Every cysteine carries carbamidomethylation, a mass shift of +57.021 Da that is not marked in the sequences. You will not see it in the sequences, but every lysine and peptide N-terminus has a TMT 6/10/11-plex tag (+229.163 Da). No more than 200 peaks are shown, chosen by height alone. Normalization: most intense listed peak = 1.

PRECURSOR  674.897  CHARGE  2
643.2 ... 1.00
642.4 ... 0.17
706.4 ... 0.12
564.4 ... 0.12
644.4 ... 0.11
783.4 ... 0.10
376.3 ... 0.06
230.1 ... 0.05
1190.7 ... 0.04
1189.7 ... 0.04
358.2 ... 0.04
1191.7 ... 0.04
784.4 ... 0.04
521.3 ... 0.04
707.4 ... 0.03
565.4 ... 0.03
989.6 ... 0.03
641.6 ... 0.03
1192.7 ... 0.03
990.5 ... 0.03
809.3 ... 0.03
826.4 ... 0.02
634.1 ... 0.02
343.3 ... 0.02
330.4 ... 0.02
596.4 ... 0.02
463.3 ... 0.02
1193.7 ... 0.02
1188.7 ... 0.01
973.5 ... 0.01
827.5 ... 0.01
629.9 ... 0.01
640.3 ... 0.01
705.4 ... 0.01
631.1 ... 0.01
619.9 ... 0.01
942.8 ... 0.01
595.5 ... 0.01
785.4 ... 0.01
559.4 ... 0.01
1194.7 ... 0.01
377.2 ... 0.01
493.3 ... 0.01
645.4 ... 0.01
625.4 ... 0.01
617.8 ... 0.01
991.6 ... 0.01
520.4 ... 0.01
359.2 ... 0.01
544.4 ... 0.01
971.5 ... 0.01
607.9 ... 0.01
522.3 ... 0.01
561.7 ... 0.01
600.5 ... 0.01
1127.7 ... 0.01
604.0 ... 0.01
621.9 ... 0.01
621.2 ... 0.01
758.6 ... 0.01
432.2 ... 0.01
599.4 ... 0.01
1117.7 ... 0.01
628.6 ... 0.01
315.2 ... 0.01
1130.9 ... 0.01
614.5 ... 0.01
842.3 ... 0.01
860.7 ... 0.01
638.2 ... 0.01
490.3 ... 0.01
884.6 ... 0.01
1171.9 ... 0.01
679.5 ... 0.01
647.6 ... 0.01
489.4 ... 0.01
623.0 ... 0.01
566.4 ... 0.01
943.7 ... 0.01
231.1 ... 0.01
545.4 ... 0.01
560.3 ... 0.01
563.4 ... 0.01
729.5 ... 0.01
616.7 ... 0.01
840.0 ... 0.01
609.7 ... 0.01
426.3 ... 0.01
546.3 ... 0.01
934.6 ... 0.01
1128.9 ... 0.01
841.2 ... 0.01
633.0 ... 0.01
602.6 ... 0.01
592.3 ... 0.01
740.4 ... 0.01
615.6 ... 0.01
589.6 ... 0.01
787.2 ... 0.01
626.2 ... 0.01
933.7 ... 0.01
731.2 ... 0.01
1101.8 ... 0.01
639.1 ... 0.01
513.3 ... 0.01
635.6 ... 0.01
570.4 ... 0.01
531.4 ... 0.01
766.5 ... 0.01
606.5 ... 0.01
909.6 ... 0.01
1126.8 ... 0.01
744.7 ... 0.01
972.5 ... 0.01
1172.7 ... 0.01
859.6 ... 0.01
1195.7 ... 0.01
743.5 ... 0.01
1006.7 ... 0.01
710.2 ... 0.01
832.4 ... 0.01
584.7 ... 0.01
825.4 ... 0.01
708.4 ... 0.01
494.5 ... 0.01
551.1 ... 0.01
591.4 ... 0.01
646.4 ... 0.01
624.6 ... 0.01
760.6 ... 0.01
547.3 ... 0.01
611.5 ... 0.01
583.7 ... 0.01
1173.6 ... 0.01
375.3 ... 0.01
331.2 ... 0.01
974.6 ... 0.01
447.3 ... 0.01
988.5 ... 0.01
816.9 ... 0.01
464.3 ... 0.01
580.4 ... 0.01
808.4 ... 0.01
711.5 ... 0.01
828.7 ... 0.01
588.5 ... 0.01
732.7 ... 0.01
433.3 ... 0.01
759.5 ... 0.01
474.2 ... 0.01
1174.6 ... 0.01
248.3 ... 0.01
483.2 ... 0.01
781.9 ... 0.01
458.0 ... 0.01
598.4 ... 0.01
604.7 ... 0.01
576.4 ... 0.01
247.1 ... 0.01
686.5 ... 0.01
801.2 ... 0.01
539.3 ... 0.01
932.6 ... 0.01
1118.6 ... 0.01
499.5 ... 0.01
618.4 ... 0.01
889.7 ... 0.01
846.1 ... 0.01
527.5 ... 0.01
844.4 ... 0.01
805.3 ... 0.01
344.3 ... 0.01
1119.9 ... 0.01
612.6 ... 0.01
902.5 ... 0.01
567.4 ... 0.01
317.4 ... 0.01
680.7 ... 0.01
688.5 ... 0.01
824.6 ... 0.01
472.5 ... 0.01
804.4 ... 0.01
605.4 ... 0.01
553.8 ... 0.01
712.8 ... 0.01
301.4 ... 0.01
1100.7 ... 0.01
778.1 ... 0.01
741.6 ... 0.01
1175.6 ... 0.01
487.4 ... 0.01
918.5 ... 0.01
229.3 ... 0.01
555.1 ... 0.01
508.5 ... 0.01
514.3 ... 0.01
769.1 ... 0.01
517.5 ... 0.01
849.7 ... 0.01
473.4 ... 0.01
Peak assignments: y1+ +K (376.3), y4+ +PGI (643.2), b1+ +L (343.3), b4+ +M[+15.9949]TD (706.4), y1-H2O+ (358.2), y7-NH3+ (989.6), y1-H2O+ isotope (359.2), y1+ isotope (377.2), y4+ isotope (644.4), b4+ isotope (707.4)
Peptide candidates:
#1 LM[+15.9949]TDPGIK | low, 40%
#2 IWDLESK | very low, 5%
Measured neutral mass: 1347.779 Da

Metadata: The sample was obtained from Pelagomonas calceolata. Experimental condition: strain: CCMP1756; material: cells; medium: Aquil synthetic seawater; mixed conditions: iron replete, deplete and resupply at high and low light, day and night, plus pooled reference; fraction: 10. Protein digestion was performed with trypsin. Peptides were fragmented with CID and the spectra were recorded on LTQ Orbitrap Velos. Low-resolution MS/MS; allow 0.5 m/z on fragment masses.